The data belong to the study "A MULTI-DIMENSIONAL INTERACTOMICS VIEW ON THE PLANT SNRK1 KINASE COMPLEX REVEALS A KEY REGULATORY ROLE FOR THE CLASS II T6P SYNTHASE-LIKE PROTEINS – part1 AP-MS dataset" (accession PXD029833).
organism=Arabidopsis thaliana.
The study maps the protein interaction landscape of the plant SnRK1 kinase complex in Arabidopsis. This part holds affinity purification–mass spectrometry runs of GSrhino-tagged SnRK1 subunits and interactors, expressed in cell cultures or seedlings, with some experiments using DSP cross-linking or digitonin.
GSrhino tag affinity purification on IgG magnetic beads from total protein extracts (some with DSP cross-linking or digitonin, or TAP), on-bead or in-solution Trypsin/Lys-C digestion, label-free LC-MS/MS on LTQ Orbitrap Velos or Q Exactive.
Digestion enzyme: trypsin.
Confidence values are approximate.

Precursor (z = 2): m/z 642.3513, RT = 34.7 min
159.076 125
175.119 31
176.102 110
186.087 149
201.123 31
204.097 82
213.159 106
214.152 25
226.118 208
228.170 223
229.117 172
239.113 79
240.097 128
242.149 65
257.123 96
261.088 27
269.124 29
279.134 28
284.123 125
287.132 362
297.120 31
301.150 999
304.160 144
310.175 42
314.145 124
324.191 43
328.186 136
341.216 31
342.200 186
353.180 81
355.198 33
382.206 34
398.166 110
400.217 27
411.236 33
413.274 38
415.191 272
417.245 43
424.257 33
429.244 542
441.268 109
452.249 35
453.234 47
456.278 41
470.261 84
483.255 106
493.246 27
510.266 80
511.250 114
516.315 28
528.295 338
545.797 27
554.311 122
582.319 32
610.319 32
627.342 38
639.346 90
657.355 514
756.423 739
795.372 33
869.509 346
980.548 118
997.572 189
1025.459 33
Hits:
1. TGQQLVEVKPQG, 99%
Modified residues: none
Matched intensity: 82%
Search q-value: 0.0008
Peaks accounted for: {"y(3)": 301.150, "y(7)": 756.423, "y(4)": 429.244, "y(6)": 657.355, "b(3)": 287.132, "y(8)": 869.509, "b(4)": 415.191, "int VK": 228.170, "int PQ": 226.118, "y(9)": 997.572, "int LVE": 342.200, "int VE": 229.117, "y(2)-H2O": 186.087, "int VEV": 328.186, "y(3)-NH3": 284.123, "b(2)": 159.076, "int GQQ": 314.145, "y(10)-H2O++": 554.311, "y(9)-NH3": 980.548, "b(5)-NH3": 511.250, "b(4)-NH3": 398.166, "int LVEV": 441.268, "int LV": 213.159, "int QQ": 257.123, "y(6)-H2O": 639.346, "int QLVE": 470.261, "y(2)": 204.097, "b(5)-H2O": 510.266, "int QL": 242.149, "int LVE-H2O": 324.191, "int VEV-H2O": 310.175, "int VEVK": 456.278, "b(6)": 627.342, "y(4)-H2O": 411.236, "b(6)-NH3": 610.319, "int VE-CO": 201.123, "int QLV": 341.216, "b(3)-H2O": 269.124, "int QL-CO": 214.152}